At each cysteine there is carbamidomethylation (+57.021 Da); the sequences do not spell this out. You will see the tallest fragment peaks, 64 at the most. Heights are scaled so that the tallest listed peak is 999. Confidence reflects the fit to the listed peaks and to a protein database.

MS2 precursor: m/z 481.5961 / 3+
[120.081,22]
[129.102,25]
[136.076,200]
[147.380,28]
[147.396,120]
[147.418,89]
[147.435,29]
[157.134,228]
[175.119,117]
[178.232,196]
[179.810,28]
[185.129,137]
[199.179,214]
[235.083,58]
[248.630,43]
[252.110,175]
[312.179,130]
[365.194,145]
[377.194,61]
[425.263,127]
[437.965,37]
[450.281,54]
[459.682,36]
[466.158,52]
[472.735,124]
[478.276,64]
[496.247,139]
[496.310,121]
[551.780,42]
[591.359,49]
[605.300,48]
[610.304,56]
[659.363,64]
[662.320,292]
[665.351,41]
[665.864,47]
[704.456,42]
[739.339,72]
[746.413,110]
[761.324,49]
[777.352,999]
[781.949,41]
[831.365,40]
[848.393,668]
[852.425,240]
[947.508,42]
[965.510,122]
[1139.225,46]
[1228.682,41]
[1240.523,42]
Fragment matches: 496.247 y4, 248.630 y4++, 610.304 y5, 739.339 y6, 852.425 y7, 965.510 y8, 551.780 y9++, 665.351 y11++, 478.276 b4, 591.359 b5, 704.456 b6, 129.102 y1-H2O, 947.508 y8-H2O, 199.179 a2, 450.281 a4
Candidate peptides:
1. LINHILENPHDK [confident, 99%]
Modifications: none
Chemical formula: C64H103N19O19
Calculated monoisotopic mass: 1441.7678 Da
Precursor mass error: -0.9 ppm
Intensity explained: 21%
Bond coverage: 7 of 11
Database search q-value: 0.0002
Organism: Trichoplusia ni
Measured neutral mass: 1441.766 Da

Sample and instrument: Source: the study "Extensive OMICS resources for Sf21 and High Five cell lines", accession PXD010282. The study covers Spodoptera frugiperda and Trichoplusia ni. Peptides were generated by digestion with trypsin. Peaks come from MaxQuant's processed lists, in which most multiply charged fragments are given as 1+.